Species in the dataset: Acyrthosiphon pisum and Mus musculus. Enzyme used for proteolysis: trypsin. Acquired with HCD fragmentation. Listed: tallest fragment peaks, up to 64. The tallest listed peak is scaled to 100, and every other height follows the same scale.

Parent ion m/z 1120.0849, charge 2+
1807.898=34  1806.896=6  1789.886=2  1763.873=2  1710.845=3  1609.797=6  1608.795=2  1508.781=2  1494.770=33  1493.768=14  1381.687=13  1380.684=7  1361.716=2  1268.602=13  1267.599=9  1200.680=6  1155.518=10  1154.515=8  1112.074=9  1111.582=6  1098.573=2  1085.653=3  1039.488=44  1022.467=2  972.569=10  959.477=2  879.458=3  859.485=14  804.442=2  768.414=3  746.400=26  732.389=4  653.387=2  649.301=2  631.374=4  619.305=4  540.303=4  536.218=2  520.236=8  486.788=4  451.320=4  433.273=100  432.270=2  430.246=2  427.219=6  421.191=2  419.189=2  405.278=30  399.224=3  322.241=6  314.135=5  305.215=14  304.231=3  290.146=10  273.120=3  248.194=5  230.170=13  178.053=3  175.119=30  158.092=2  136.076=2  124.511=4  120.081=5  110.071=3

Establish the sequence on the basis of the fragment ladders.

The precursor, m/z 1120.0849 with charge state 2+, has neutral mass 2238.155 Da.

y ions in order from the C-terminus, measured from water plus a proton (19.018):
y1 175.119: +156.101 = R
y2 290.146: +115.027 = D
y3 419.189: +129.043 = E
y4 520.236: +101.047 = T
y5 619.305: +99.069 = V
y6 732.389: +113.084 = L/I
y7 879.458: +147.069 = F
y8 1039.488: +160.030 = C(+57.02)
y9 1154.515: +115.027 = D
y10 1267.599: +113.084 = L/I
y11 1380.684: +113.085 = L/I
y12 1493.768: +113.084 = L/I
y13 1608.795: +115.027 = D
y15 1806.896: +198.101 = a gap that could be P + T
Last y ion to whole peptide (MH+): 432.27 = Q with the terminal +304.21

Reading from the N-terminal end, the b series starts at a proton (1.007):
b1 433.273: +432.266 = Q with the terminal +304.21
b3 631.374: +198.101 = a gap that could be P + T
b4 746.400: +115.026 = D
b5 859.485: +113.085 = L/I
b6 972.569: +113.084 = L/I
b7 1085.653: +113.084 = L/I
b8 1200.680: +115.027 = D

Partial sequence: (+304.21)-Q<gap 198.101>DLLLDC(+57.02)FLVTEDR. Read L as L or I.

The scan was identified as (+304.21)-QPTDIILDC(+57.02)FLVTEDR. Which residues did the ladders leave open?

PT weighs 198.100, for the gap of 198.101.
Whole peptide: calculated 2238.153 Da, measured 2238.155.

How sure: secure, 99%
Peaks accounted for:
175.119 y1
290.146 y2
419.189 y3
520.236 y4
619.305 y5
732.389 y6
879.458 y7
1039.488 y8
1154.515 y9
1267.599 y10
1380.684 y11
1493.768 y12
1608.795 y13
1806.896 y15
433.273 b1
631.374 b3
746.400 b4
859.485 b5
972.569 b6
1085.653 b7
1200.680 b8
158.092 y1-NH3
273.120 y2-NH3
1022.467 y8-NH3
405.278 a1
314.135 int(PTD)
421.191 int(C(+57.02)FL)
427.219 int(PTDI)
536.218 int(LDC(+57.02)F)
540.303 int(PTDII)
653.387 int(PTDIIL)
120.081 immonium F
305.215 whole tag
1155.518 y9 iso1
1268.602 y10 iso1